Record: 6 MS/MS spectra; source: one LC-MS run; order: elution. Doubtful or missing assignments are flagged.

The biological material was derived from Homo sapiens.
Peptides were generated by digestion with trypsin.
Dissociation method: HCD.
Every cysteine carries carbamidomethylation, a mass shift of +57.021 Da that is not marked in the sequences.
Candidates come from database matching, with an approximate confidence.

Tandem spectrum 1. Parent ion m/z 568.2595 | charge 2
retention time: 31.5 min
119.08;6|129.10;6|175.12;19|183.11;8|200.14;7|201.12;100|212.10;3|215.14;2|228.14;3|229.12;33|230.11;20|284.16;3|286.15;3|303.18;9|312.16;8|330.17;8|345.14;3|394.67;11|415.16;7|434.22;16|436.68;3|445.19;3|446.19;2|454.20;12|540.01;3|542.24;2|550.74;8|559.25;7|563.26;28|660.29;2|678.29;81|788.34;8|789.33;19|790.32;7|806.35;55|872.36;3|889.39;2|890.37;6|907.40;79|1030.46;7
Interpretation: N(deam)LTQDEMQR
Posterior probability: 99%
Elemental formula: C44H74N14O19S
Order not shown by the fragments: N1-L2
Explained peaks: 175.12: y1, 201.12: a2, 212.10: int. TQ-H2O, 215.14: int. LT, 229.12: b2, 230.11: int. TQ, 286.15: y2-NH3, 303.18: y2, 312.16: b3-H2O, 330.17: b3, 345.14: int. TQD, 394.67: y6-H2O^2, 434.22: y3, 445.19: y7-H2O^2, 454.20: y7^2, 559.25: p-H2O^2, 563.26: y4, 678.29: y5, 788.34: y6-H2O, 789.33: y6-NH3, 806.35: y6, 889.39: y7-H2O, 890.37: y7-NH3, 907.40: y7

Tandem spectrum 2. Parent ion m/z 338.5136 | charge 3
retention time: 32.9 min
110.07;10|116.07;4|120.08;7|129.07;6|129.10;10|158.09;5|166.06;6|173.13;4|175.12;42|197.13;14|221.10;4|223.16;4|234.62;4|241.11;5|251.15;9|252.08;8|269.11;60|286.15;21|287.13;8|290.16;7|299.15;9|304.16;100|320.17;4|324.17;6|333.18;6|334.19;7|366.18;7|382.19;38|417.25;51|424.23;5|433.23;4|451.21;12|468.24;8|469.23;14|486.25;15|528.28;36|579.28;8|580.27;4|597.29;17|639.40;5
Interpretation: MHLSQIQ(deam)R
Posterior probability: 99%
Elemental formula: C42H72N14O13S
Order not shown by the fragments: M1-H2
Explained peaks: 110.07: Imm-H, 158.09: y1-NH3, 175.12: y1, 223.16: int. HL-CO, 241.11: a2, 251.15: int. HL, 269.11: b2, 286.15: y2-H2O, 304.16: y2, 382.19: b3, 417.25: y3, 433.23: y7-NH3^2, 451.21: b4-H2O, 469.23: b4, 528.28: y4-NH3, 579.28: b5-H2O, 597.29: b5

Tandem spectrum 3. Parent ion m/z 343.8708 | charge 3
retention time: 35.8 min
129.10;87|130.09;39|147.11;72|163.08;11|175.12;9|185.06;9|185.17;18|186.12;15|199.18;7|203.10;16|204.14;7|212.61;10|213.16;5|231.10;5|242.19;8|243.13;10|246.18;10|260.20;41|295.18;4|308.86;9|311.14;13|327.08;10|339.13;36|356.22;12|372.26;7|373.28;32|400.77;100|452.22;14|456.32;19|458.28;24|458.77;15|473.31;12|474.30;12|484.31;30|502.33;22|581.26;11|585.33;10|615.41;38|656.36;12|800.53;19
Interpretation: NN(deam)GKIELIK
Posterior probability: 98%
Elemental formula: C45H80N12O15
Order not shown by the fragments: none
Explained peaks: 129.10: y1-H2O, 130.09: y1-NH3, 147.11: y1, 186.12: int. GK, 242.19: y2-H2O, 243.13: int. IE, 260.20: y2, 356.22: int. IEL, 372.26: y6^2, 373.28: y3, 400.77: y7^2, 458.28: y8^2, 484.31: y4-H2O, 502.33: y4, 615.41: y5, 800.53: y7

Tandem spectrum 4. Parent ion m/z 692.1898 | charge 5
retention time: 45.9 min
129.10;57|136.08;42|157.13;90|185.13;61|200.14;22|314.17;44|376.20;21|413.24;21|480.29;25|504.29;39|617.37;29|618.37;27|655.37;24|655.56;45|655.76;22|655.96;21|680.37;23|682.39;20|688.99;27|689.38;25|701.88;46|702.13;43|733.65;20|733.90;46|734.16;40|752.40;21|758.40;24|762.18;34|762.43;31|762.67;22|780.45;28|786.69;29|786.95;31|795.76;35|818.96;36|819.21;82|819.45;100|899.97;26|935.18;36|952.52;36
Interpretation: ALEVIKPAHILQEKEEQHQLAVTAYLKNSR
Posterior probability: 90%
Elemental formula: C154H254N44O46
Order not shown by the fragments: A1-L2, I5-K6, P7-H9, L11-H18, L20-V22, T23-A24, N28-R30
Explained peaks: 136.08: Imm-Y, 157.13: a2, 185.13: b2, 314.17: b3, 376.20: y3, 413.24: b4, 480.29: b9^2, 504.29: y4, 617.37: y5, 618.37: y11^2, 655.37: y28^5, 655.56: y28^5 iso1, 655.76: y28^5 iso2, 655.96: y28^5 iso3, 682.39: y12^2, 762.43: y6-H2O, 780.45: y6, 795.76: y20^3, 935.18: y24^3, 952.52: y8

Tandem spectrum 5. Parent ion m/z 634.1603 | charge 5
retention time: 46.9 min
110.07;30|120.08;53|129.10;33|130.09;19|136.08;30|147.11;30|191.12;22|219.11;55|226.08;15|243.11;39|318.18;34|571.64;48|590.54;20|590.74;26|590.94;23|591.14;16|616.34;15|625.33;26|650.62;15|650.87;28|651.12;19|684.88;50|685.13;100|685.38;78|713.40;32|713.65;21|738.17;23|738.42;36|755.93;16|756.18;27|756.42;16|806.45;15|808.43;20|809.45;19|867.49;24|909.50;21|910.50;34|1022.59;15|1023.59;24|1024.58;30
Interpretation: FAVLHGEAPRISVSFYHVKNNGKIELIK
Posterior probability: 60%
Explained peaks: 110.07: Imm-H, 120.08: Imm-F, 129.10: y1-H2O, 130.09: y1-NH3, 136.08: Imm-Y, 147.11: y1, 191.12: a2, 219.11: b2, 318.18: b3, 806.45: b15^2

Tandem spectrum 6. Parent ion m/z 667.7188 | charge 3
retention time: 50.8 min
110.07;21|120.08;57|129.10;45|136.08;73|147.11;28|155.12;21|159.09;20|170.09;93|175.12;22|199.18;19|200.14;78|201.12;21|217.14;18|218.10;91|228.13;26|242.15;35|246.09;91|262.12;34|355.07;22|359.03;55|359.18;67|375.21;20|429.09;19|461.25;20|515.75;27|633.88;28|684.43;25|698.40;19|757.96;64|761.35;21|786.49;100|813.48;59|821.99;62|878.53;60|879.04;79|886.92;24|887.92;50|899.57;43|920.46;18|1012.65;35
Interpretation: NMLQFNLQILPKSAKQK
Posterior probability: 99%
Elemental formula: C90H153N25O24S
Order not shown by the fragments: N1-M2, N6-Q8, P11-Q16
Explained peaks: 120.08: Imm-F, 129.10: y1-H2O, 147.11: y1, 200.14: int. AK, 218.10: a2, 228.13: int. NL, 242.15: int. LQ, 246.09: b2, 262.12: int. FN, 359.18: b3, 375.21: int. FNL, 684.43: y12^2, 757.96: y13^2, 786.49: y7, 813.48: y14-NH3^2, 821.99: y14^2, 878.53: y15^2, 879.04: y15^2 iso1, 899.57: y8, 1012.65: y9